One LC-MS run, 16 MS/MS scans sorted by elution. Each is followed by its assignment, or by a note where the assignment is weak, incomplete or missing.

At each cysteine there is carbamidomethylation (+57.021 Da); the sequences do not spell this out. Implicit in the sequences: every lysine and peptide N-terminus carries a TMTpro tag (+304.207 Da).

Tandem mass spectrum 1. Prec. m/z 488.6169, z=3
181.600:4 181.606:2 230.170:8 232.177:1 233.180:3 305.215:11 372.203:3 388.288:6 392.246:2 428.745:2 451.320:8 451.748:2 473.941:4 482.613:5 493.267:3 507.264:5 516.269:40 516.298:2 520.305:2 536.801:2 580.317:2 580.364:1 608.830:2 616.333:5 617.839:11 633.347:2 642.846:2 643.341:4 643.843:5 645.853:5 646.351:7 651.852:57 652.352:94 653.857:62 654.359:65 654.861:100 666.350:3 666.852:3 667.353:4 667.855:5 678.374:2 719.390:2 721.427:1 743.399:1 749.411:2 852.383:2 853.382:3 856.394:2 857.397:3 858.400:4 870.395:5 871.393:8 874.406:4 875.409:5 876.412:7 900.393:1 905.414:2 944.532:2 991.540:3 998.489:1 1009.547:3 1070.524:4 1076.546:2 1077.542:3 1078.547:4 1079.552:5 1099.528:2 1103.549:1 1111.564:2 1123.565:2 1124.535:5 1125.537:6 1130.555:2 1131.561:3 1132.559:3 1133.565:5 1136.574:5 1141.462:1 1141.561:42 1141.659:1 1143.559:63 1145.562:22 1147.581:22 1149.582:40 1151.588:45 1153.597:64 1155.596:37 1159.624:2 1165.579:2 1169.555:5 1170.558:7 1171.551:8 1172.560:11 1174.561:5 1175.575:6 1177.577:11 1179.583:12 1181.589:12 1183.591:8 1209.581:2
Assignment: unidentified

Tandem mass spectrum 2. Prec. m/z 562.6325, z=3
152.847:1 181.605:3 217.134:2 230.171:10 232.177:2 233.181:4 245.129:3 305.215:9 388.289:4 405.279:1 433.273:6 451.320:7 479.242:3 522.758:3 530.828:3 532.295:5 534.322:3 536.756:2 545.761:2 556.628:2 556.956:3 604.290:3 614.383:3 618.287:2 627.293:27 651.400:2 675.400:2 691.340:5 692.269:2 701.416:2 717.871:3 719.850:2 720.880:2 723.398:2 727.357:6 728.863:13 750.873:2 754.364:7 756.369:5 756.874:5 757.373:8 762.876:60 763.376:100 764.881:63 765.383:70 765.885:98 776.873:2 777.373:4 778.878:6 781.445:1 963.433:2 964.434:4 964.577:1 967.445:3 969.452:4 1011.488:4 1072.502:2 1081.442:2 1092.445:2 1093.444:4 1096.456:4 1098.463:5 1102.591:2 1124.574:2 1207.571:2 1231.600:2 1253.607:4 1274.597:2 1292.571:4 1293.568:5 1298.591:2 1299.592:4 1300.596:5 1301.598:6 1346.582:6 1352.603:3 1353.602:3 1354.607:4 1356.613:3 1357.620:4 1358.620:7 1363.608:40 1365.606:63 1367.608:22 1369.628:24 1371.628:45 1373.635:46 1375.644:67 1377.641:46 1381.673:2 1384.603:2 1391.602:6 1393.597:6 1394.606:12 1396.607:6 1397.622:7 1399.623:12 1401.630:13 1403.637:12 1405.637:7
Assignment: none found

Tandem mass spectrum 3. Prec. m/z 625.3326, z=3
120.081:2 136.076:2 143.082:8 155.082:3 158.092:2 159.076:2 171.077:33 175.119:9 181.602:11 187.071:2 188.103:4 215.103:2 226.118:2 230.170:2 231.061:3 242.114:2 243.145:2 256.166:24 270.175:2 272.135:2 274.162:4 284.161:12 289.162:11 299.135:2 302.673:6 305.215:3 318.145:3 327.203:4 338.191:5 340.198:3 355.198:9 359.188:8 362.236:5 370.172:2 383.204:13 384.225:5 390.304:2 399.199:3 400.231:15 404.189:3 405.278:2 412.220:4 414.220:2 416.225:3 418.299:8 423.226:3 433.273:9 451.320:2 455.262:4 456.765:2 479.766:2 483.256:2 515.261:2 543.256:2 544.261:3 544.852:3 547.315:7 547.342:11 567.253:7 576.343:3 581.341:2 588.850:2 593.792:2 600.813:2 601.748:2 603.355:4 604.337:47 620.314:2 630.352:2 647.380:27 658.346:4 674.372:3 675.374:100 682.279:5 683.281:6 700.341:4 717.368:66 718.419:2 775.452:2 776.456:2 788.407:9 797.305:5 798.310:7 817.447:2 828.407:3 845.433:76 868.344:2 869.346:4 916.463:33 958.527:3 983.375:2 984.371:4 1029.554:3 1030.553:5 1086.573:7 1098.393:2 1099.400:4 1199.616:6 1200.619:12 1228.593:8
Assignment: GANGAP[Oxidation]GIAGAPGFP[Oxidation]GAR (40%); alternatively GANGAP[Oxidation]GIAGAP[Oxidation]GFPGAR (35%)
Fragment matches (top candidate):
F immonium	120.08
internal-P[Oxidation]G-CO	143.08
internal-PG	155.08
y1-NH3	158.09
internal-P[Oxidation]G	171.08
y1	175.12
internal-GAP	226.12
internal-GAP[Oxidation]	242.11
internal-P[Oxidation]GI	284.16
internal-GAP[Oxidation]G	299.14
intact tag	305.22
internal-GFP[Oxidation]	318.15
internal-AP[Oxidation]GI	355.20
y7^2	359.19
b1	362.24
y4-NH3	399.20
a2	405.28
internal-P[Oxidation]GIAG	412.22
y4	416.23
b2	433.27
internal-P[Oxidation]GIAGA	483.26
internal-PGFP[Oxidation]GA	543.26
b3	547.32
a4	576.34
b4	604.34
y6	620.31
a5	647.38
b5-NH3	658.35
b5	675.37
y7-NH3	700.34
y7	717.37
y10	916.46
b8	958.53
y13	1199.62

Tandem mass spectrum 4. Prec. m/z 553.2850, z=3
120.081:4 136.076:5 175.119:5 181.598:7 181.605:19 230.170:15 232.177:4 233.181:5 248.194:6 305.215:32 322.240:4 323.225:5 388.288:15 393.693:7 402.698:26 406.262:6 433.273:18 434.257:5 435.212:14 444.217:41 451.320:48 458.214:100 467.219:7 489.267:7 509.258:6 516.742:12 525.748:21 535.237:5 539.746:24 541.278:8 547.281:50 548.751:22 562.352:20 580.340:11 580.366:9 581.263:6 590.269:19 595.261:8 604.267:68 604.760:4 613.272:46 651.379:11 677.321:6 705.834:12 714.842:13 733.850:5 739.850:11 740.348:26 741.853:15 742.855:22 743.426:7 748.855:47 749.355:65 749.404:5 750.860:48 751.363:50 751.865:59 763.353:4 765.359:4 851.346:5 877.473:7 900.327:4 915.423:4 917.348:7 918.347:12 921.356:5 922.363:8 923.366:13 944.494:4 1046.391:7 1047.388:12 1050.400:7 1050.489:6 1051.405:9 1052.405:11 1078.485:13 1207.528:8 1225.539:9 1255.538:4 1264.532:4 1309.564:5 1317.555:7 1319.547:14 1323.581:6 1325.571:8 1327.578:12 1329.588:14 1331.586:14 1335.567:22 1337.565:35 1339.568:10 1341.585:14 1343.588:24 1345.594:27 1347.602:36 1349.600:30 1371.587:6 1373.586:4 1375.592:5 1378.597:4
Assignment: QFAPEYEK and a calcium ion in place of two protons (+37.947 Da), position not fixed by the fragments (40%)
Fragment matches:
F immonium	120.08
Y immonium	136.08
intact tag	305.22
b1	433.27
y1	451.32
precursor-H2O^3	547.28
y2-H2O	562.35
b2	580.34
y2	580.37
b3	651.38
y3	743.43
b5	915.42
a6	1050.49
b6	1078.49
b7	1207.53

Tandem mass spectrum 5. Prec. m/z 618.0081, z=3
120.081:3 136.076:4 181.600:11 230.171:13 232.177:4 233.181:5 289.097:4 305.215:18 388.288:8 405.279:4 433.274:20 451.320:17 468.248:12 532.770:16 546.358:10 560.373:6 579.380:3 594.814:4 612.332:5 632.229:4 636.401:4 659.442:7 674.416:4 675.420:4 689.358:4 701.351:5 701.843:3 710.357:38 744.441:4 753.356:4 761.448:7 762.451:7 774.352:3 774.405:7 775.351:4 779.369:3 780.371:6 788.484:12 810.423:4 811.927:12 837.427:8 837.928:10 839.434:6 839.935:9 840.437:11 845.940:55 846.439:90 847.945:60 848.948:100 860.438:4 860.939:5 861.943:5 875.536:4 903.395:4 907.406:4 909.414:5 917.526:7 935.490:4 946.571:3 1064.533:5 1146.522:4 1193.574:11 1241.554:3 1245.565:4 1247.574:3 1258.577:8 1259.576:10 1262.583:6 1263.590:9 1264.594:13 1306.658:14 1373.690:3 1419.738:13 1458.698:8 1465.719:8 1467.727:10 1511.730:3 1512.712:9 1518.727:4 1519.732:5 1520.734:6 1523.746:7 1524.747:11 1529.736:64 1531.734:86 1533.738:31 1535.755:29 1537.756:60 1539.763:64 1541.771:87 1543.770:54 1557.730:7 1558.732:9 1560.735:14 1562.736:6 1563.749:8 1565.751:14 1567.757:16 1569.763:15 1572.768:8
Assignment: unassigned

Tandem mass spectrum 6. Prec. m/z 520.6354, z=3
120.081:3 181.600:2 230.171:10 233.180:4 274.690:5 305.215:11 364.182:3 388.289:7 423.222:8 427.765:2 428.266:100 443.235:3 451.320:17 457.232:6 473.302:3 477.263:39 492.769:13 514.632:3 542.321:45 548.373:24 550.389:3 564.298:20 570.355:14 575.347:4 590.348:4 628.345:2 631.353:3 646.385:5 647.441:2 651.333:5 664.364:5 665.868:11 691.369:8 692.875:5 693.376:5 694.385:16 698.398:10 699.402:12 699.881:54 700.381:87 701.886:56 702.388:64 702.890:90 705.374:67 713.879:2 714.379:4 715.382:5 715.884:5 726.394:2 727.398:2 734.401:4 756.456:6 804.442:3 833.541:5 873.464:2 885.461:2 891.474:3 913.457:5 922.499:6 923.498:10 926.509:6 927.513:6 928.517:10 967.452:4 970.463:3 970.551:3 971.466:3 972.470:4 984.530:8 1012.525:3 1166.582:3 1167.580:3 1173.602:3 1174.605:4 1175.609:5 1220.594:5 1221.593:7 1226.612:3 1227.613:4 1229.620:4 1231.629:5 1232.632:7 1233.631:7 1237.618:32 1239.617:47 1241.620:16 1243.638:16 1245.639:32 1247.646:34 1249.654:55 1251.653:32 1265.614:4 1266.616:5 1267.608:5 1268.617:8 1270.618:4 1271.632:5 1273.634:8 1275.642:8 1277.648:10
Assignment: unknown

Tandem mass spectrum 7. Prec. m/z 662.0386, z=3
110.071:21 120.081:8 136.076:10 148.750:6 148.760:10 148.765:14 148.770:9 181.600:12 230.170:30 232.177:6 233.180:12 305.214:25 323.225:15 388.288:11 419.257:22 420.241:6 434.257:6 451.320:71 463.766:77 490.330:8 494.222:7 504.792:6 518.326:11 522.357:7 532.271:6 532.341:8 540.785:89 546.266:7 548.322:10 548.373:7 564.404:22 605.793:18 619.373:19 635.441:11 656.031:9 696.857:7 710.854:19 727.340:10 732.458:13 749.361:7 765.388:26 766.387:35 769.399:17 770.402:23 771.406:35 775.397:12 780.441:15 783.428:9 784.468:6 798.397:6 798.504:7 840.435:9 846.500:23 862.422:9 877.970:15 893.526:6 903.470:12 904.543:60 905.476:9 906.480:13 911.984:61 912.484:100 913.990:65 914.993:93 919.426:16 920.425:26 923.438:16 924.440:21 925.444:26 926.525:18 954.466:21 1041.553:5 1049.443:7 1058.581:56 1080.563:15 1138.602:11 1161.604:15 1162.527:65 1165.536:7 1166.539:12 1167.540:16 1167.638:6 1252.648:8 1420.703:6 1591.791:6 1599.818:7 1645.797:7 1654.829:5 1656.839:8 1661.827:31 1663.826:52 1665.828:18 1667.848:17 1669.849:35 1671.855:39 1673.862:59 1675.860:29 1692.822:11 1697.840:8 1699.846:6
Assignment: NVTLNPDPNEIK with a sodium ion in place of a proton (+21.982 Da) (unlocalised) (90%)
Protein: Isopentenyl-diphosphate Delta-isomerase 1 (Idi1, P58044); Position in protein: 158-169; Organism: Mus musculus
Fragment matches:
intact tag	305.21
b1	419.26
y1	451.32
a2	490.33
b2	518.33
y2	564.40
b3	619.37
precursor-H2O^3	656.03
b4	732.46
y11^2	783.43
b5	846.50
y5	904.54
b6-NH3	926.53
y6	1041.55
b7	1080.56
y7	1138.60
y8	1252.65
b10	1420.70

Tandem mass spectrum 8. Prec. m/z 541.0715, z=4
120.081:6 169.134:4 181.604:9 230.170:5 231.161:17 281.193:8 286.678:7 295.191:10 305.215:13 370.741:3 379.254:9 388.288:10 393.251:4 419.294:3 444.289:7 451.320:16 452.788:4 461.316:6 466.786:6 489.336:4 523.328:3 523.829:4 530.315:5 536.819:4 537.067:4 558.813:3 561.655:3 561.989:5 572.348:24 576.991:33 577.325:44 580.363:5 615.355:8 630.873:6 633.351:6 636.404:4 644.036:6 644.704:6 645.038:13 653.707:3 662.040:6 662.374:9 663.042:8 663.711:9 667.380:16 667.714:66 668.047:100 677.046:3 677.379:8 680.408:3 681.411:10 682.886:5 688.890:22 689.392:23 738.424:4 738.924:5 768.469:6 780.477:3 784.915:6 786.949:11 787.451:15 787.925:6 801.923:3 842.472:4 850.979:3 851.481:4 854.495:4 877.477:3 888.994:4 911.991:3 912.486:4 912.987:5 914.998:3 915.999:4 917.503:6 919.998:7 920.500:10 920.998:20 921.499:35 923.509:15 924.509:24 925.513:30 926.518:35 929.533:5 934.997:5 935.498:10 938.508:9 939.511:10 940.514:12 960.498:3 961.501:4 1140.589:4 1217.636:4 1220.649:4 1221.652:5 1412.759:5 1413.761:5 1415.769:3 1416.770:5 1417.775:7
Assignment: no peptide assigned

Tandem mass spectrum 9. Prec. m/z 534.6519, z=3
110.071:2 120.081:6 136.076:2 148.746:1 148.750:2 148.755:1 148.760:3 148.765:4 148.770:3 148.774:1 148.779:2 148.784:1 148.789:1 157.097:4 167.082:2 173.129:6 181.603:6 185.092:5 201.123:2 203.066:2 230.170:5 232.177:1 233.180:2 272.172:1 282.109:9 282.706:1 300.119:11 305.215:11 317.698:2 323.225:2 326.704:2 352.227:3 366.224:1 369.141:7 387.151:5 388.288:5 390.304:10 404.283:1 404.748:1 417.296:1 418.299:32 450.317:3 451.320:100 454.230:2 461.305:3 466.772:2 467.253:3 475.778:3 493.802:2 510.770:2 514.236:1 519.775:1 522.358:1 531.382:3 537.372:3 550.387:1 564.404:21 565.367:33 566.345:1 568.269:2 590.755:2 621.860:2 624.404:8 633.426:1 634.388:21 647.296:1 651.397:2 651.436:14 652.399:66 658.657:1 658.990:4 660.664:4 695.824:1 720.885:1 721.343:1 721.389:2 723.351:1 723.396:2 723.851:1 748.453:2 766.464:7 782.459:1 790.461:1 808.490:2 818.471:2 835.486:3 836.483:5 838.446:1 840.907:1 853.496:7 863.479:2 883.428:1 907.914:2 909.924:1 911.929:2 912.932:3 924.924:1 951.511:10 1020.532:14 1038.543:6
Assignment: IFSPSDSLK (99%)
Modified residues: only the fixed ones; Share of listed intensity explained: 77%; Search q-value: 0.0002; Protein: Ataxin-10 (Atxn10, P28658); Position in protein: 350-358; Organism: Mus musculus; Order taken from the database: none
Fragment matches:
F immonium	120.08
internal-SP-CO	157.10
internal-SP-H2O	167.08
internal-SL-CO	173.13
internal-SP	185.09
internal-SL	201.12
internal-SD	203.07
internal-PSD-H2O	282.11
y2^2	282.71
internal-PSD	300.12
intact tag	305.22
internal-SPSD	387.15
a1	390.30
b1	418.30
y1	451.32
y6-H2O^2	466.77
y6^2	475.78
a2	537.37
y2	564.40
b2	565.37
a3	624.40
y3-H2O	633.43
b3-H2O	634.39
y3	651.44
b3	652.40
y4-H2O	748.45
y4	766.46
a5	808.49
b5-H2O	818.47
y5-H2O	835.49
b5	836.48
y5	853.50
b6	951.51
b7-H2O	1020.53
b7	1038.54

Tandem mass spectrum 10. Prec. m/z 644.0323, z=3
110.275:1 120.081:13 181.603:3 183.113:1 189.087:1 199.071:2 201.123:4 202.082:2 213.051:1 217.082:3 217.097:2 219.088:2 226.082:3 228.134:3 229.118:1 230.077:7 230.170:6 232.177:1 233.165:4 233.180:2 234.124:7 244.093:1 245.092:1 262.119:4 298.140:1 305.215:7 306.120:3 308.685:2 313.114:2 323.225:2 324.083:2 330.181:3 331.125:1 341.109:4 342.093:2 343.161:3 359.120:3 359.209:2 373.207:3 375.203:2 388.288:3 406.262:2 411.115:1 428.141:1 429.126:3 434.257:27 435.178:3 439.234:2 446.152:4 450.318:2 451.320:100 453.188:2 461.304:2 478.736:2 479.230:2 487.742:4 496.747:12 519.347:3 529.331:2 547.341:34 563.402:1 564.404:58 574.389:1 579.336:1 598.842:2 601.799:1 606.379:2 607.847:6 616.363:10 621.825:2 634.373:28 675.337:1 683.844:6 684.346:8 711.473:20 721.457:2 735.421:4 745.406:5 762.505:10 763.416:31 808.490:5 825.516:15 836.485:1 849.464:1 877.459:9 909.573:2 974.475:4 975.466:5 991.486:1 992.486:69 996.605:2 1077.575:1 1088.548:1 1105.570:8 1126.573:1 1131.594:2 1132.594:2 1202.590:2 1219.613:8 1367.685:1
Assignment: ELSENDLNFIK (99%)
Modified residues: only the fixed ones; Share of listed intensity explained: 80%; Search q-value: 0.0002; Protein: Elongation factor 2 (Eef2, P58252); Position in protein: 80-90; Organism: Mus musculus; Order taken from the database: none
Fragment matches:
F immonium	120.08
internal-LS-H2O	183.11
internal-SE-CO	189.09
internal-SE-H2O	199.07
internal-LS	201.12
internal-ND-CO	202.08
internal-SE	217.08
internal-EN-H2O	226.08
internal-LN	228.13
internal-DL	229.12
internal-ND	230.08
internal-NF-CO	234.12
internal-EN	244.09
internal-NF	262.12
intact tag	305.22
internal-SEN-H2O	313.11
internal-SEN	331.13
internal-END-H2O	341.11
internal-NDL	343.16
internal-END	359.12
internal-LNF	375.20
a1	406.26
b1	434.26
internal-SEND	446.15
y1	451.32
a2	519.35
b2-H2O	529.33
b2	547.34
y2	564.40
a3	606.38
b3-H2O	616.36
b3	634.37
y3	711.47
a4	735.42
b4-H2O	745.41
b4	763.42
y4-NH3	808.49
y4	825.52
a5	849.46
b5	877.46
b6-H2O	974.48
b6-NH3	975.47
b6	992.49
a7	1077.58
b7-NH3	1088.55
b7	1105.57
b8-NH3	1202.59
b8	1219.61

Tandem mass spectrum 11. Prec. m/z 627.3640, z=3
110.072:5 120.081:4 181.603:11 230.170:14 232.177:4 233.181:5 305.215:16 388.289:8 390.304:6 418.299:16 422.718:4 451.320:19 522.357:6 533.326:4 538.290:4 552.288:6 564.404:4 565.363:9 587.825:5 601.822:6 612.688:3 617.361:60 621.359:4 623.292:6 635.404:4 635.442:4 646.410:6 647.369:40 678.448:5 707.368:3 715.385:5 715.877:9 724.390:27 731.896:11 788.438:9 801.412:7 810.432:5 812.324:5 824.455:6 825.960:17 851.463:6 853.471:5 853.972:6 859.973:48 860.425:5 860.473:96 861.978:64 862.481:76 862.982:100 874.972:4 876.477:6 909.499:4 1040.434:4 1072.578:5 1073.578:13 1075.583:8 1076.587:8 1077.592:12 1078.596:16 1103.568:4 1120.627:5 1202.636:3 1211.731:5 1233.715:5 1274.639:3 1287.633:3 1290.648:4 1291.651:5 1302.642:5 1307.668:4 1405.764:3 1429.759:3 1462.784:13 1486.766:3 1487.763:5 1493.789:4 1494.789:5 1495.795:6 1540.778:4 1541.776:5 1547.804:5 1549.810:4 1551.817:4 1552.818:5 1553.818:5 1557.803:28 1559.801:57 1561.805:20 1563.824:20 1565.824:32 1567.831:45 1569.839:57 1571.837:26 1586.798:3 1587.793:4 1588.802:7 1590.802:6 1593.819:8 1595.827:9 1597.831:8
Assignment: no confident match

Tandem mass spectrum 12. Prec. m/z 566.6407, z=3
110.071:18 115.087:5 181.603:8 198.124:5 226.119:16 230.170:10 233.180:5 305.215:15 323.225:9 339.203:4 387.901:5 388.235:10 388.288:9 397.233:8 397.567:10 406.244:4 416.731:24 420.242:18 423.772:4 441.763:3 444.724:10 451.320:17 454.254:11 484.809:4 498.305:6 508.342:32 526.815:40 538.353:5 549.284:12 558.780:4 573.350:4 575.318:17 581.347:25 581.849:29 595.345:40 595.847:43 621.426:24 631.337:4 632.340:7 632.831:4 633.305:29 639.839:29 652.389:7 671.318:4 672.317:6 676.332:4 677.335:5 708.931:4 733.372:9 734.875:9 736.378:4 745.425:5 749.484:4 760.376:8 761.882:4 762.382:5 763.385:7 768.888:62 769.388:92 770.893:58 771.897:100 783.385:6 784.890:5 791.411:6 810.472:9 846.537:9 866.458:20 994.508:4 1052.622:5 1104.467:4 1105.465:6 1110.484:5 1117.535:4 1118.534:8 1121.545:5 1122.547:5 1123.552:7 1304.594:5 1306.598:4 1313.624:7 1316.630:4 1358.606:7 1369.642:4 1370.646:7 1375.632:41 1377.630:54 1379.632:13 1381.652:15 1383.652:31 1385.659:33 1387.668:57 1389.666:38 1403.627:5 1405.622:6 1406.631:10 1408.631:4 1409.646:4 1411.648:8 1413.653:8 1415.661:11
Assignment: none found

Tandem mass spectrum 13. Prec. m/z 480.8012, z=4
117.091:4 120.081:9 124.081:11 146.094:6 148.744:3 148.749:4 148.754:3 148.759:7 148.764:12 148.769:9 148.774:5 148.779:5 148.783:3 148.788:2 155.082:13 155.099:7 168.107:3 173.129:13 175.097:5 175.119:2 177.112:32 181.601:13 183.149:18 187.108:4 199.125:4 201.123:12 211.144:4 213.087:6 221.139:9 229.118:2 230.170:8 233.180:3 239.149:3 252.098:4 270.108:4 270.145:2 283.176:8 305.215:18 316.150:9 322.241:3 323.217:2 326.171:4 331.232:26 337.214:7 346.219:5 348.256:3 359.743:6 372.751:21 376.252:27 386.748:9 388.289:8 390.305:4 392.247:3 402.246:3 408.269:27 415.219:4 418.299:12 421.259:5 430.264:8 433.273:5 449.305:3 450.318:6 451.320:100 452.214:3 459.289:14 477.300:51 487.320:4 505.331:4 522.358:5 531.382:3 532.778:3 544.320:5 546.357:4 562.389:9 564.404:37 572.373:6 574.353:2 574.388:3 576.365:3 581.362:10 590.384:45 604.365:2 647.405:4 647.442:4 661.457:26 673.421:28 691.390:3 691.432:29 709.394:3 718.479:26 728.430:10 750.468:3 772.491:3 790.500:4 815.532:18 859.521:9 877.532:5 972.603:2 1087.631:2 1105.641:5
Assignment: ATLTVSLDPGPLK (90%)
Modified residues: only the fixed ones; Share of listed intensity explained: 63%; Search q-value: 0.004; Order taken from the database: L7-D8
Fragment matches:
internal-PG	155.08
internal-TV-CO	173.13
internal-PL-CO	183.15
internal-VS	187.11
internal-TV	201.12
internal-PL	211.14
internal-DP	213.09
internal-LD	229.12
internal-DPG	270.11
intact tag	305.22
internal-SLD	316.15
internal-LDP	326.17
y3^2	331.23
a1	348.26
y4^2	359.74
b1	376.25
y5^2	408.27
internal-VSLD	415.22
a2	449.31
y1	451.32
b2-H2O	459.29
b2	477.30
a3	562.39
y2	564.40
b3-H2O	572.37
b3	590.38
y3	661.46
b4-H2O	673.42
b4	691.43
y4	718.48
b5-H2O	772.49
b5	790.50
y5	815.53
b6-H2O	859.52
b6	877.53
b7-H2O	972.60
b8-H2O	1087.63
b8	1105.64

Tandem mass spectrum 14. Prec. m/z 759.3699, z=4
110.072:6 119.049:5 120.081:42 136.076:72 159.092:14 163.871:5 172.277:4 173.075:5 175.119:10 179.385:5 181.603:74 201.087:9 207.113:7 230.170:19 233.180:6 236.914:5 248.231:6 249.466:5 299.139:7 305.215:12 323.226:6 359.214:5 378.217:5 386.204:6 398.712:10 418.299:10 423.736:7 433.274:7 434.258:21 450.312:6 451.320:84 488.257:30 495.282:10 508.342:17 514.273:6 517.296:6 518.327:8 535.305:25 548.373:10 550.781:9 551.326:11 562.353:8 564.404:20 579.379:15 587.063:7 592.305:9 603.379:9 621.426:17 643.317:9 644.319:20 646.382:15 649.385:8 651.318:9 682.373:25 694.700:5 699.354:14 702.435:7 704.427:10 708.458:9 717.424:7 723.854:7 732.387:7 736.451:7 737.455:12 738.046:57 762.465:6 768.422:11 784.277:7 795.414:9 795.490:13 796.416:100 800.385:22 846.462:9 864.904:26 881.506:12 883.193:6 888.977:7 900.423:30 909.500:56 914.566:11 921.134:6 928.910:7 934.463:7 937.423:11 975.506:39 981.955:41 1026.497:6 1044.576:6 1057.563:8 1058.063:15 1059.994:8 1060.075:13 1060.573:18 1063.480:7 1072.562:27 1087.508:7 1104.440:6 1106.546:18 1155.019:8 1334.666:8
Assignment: ETFNLYYAESDVDYGTNFQK and a sodium ion in place of a proton (+21.982 Da), position not fixed by the fragments (90%)
Protein: Ephrin type-A receptor 2 (Epha2, Q03145); Position in protein: 116-135; Organism: Mus musculus
Fragment matches:
F immonium	120.08
Y immonium	136.08
internal-AE	201.09
intact tag	305.22
b1	434.26
y1	451.32
b2-H2O	517.30
b2	535.31
y2-NH3	562.35
y2	579.38
b3	682.37
y9^2	699.35
a4	768.42
b4	796.42
y11^2	800.39
y12^2	864.90
a5	881.51
y13^2	900.42
b5	909.50
y14^2	981.96
a6	1044.58
y15^2	1063.48
b6	1072.56

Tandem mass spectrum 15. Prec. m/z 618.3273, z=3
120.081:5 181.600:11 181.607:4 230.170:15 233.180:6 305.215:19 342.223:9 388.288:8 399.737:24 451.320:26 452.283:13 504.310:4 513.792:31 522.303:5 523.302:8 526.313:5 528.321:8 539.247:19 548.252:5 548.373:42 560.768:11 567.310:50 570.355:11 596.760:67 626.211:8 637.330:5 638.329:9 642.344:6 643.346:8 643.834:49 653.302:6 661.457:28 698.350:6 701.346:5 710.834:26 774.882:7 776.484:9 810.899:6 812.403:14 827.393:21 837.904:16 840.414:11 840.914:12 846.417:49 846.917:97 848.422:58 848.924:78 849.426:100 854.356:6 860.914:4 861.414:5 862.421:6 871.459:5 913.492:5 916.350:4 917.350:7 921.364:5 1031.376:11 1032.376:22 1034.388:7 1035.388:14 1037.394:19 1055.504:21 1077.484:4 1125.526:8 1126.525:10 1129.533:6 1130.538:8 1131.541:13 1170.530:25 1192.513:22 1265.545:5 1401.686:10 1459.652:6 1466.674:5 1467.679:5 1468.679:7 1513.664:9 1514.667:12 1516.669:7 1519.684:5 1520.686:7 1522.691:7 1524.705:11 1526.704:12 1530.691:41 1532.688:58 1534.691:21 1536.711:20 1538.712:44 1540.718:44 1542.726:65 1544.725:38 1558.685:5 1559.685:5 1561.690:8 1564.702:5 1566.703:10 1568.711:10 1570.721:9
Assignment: FDMELDDLPK plus a sodium ion in place of a proton (+21.982 Da), site not determined (90%)
Fragment matches:
F immonium	120.08
intact tag	305.22
y1	451.32
b1	452.28
y6^2	513.79
y2	548.37
b2	567.31
y8^2	643.83
y3	661.46
b3	698.35
y9^2	701.35
y4	776.48
b4	827.39
y5	913.49
b6	1077.48
b7	1192.51
y9	1401.69

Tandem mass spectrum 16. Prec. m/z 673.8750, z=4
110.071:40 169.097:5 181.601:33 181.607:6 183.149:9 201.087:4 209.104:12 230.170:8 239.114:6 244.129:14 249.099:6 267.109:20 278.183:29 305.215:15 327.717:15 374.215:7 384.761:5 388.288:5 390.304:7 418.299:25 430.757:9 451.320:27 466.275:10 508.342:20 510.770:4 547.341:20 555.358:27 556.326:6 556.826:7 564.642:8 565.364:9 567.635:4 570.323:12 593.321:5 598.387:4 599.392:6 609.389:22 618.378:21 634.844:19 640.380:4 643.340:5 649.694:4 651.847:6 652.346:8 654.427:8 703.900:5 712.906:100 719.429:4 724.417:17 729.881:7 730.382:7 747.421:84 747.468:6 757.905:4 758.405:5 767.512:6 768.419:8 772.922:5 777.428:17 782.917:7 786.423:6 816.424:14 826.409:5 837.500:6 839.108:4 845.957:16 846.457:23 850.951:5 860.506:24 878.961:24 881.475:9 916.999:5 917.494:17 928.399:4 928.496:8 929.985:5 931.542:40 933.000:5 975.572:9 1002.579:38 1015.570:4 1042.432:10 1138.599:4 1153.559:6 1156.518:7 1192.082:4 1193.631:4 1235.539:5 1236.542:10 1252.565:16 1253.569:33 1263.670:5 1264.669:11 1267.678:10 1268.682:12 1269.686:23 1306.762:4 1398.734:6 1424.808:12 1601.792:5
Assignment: none found

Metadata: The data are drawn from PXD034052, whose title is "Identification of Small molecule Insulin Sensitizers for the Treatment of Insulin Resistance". Sample species: Mus musculus. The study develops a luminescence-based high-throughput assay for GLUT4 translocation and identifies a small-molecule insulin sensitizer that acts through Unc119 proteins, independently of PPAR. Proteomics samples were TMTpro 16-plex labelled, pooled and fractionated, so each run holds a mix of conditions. Reduction, alkylation, SP3 cleanup, trypsin/Lys-C digestion, TMTpro-16plex labelling, pooling, basic pH reverse-phase fractionation (24 fractions, 12 analysed), stage-tip desalting, LC-MS/MS on Orbitrap Eclipse. Digestion of the proteins employed trypsin. For these measurements the instrument was Orbitrap Eclipse and fragmentation was done by HCD.